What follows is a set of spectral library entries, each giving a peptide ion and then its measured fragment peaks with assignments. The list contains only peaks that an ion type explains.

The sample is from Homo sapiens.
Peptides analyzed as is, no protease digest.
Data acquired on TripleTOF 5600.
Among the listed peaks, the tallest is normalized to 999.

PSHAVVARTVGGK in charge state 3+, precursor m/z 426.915
    157.0940,28 = a2
    393.1870,47 = b4
    539.3000,33 = y11-NH3²⁺
    566.8140,34 = b12²⁺
    662.3470,25 = b7
    670.3870,48 = y7-H2O
    688.4100,53 = y7
    787.4800,183 = y8
    886.5220,76 = y9
    957.6000,97 = y10
    1094.6580,122 = y11
    1278.7310,999 = prec
Confidence in the match: 99%

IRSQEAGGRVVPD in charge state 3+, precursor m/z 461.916
    102.0540,53 = Imm-E
    213.0940,54 = y2-H2O
    231.0960,874 = y2
    253.1630,143 = b2-NH3
    334.6620,29 = b6-NH3²⁺
    370.2170,29 = int(GGRV)
    469.7460,55 = b9-NH3²⁺
    478.2620,182 = b9²⁺
    485.2890,174 = b4
    527.7960,105 = b10²⁺
    577.3260,999 = b11²⁺
    586.3370,74 = a5
    614.3230,209 = b5
    642.3530,76 = y6
    657.3680,48 = a6
    685.3500,109 = b6
    699.3860,300 = y7
    742.3960,39 = b7
    752.4180,35 = y8-H2O
    770.4170,54 = y8
    781.4070,28 = b8-H2O
    799.3950,36 = b8
    927.5230,57 = a9
    938.5070,29 = b9-NH3
    955.5340,147 = b9
    1054.5551,211 = b10
    1136.6260,104 = b11-NH3
    1153.6150,760 = b11
    1383.7531,437 = prec
Confidence in the match: 99%